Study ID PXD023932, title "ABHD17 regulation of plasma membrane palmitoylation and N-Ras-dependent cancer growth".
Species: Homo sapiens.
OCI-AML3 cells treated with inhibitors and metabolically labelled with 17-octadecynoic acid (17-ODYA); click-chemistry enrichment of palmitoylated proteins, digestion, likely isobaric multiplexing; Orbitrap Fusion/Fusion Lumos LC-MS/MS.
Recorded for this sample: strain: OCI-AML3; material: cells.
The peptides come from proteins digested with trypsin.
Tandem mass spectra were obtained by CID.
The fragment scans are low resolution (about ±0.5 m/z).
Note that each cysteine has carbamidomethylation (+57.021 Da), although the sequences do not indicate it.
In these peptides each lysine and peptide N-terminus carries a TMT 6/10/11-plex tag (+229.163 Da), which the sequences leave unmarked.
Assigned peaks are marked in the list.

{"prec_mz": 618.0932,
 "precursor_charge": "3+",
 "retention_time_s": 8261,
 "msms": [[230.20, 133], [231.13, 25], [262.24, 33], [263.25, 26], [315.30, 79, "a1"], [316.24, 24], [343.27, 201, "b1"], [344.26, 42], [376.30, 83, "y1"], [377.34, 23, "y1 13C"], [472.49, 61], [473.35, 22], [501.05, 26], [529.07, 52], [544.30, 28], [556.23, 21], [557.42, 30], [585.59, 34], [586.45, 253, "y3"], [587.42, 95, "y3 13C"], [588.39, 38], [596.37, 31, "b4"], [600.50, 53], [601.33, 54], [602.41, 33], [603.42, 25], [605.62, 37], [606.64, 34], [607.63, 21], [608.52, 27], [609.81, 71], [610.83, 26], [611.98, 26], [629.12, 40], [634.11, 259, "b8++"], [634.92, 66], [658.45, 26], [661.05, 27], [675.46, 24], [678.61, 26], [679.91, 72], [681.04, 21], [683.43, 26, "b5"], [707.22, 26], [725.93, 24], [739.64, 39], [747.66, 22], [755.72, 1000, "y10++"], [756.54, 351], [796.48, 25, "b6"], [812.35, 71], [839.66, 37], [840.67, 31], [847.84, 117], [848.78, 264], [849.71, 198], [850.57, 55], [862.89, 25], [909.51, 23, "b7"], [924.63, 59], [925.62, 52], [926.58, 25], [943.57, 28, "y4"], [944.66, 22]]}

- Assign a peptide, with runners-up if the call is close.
  LPGVSLLKPLK
Probability: 0.99

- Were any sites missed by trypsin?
  No.